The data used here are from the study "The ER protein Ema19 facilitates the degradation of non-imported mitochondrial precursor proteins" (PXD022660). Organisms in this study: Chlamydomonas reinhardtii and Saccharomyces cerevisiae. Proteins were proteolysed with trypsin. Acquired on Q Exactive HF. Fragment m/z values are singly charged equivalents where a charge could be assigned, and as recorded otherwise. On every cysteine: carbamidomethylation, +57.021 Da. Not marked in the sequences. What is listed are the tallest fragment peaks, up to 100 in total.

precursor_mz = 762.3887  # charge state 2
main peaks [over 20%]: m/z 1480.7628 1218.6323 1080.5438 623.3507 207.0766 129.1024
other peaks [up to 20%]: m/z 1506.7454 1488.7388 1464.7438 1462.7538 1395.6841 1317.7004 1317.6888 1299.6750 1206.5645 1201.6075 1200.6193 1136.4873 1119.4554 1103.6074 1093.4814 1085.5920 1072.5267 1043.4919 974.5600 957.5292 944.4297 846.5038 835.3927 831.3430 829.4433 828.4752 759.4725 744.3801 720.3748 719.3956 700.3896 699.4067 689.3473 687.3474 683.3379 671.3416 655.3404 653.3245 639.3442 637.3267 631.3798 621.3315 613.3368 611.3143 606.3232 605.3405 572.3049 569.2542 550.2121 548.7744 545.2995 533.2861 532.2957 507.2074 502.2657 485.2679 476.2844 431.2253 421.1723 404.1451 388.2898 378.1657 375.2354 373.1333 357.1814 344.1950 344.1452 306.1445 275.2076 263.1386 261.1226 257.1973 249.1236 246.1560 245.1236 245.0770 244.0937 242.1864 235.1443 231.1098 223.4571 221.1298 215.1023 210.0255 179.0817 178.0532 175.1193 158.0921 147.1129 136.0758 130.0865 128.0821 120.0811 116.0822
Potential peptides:
#1 [Carbamyl]-YVDEQSKNELKK, probability 0.75
Measured neutral mass: 1522.763 Da
Interpreted peaks:
y1	147.1129
y2	275.2076
y3	388.2898
y5	631.3798
y6	759.4725
y7	846.5038
y8	974.5600
y9	1103.6074
y10	1218.6323
y11	1317.7004
b1	207.0766
b2	306.1445
b3	421.1723
b4	550.2121
b9	1136.4873
y1-H2O	129.1024
y1-NH3	130.0865
y2-H2O	257.1973
y8-NH3	957.5292
y9-H2O	1085.5920
y10-H2O	1200.6193
y10-NH3	1201.6075
b9-NH3	1119.4554
a1	179.0817
VDE internal	344.1452
QSK internal	344.1950
DEQ internal	373.1333
immonium Y	136.0758